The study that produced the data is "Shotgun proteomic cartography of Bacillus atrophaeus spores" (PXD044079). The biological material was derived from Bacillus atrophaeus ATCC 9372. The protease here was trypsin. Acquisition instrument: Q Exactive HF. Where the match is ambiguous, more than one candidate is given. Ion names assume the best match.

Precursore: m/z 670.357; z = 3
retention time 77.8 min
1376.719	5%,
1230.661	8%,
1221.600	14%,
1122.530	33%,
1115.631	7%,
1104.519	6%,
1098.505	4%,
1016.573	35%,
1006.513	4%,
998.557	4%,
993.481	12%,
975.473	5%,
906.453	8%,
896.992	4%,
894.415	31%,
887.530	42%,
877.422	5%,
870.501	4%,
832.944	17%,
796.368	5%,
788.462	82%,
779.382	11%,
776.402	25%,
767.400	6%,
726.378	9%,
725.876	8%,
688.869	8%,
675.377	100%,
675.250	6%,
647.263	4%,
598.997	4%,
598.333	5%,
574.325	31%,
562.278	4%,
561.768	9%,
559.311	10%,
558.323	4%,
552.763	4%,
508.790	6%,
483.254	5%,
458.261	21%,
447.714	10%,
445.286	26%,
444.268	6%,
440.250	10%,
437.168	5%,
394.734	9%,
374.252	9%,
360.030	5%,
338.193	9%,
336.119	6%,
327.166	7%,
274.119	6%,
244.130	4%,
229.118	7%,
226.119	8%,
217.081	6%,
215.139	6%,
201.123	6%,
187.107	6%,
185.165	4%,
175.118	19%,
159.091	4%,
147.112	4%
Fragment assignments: 175.12 (y(1)); 201.12 (internal-VE-CO); 215.14 (internal-LT); 217.08 (b(2)); 229.12 (internal-VE); 244.13 (internal-DK); 327.17 (b(3)-H2O); 336.12 (internal-GYD); 338.19 (y(6)++); 374.25 (y(3)); 394.73 (y(7)++); 437.17 (internal-TGYD); 440.25 (b(4)-H2O); 444.27 (y(8)++); 445.29 (y(4)); 447.71 (b(8)++); 458.26 (b(4)); 508.79 (y(9)++); 552.76 (b(10)-H2O++); 558.32 (y(10)++); 559.31 (b(5)); 561.77 (b(10)++); 574.33 (y(5)); 598.33 (y(16)+++); 675.38 (y(6)); 725.88 (y(13)++); 726.38 (y(13)++ 13C); 767.40 (y(14)-H2O++); 776.40 (y(14)++); 779.38 (b(7)); 788.46 (y(7)); 832.94 (y(15)++); 870.50 (y(8)-NH3); 887.53 (y(8)); 894.42 (b(8)); 896.99 (y(16)++); 975.47 (b(9)-H2O); 993.48 (b(9)); 998.56 (y(9)-H2O); 1016.57 (y(9)); 1104.52 (b(10)-H2O); 1115.63 (y(10)); 1122.53 (b(10)); 1221.60 (b(11)); 1230.66 (y(11)); 1376.72 (y(12)-NH3)
Call: TDKLTGYDVEVITEAAKR
Assignment confidence: 0.99
PTMs: none
Chemical formula: C87H145N23O31
Theoretical neutral mass: 2008.0477 Da
Share of listed intensity explained: 88%
Backbone bonds with an ion: 14 of 17
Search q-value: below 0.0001
Source protein: Cystine ABC transporter (Substrate-binding lipoprotein) (BATR1942_20480, A0ABM5M4V6)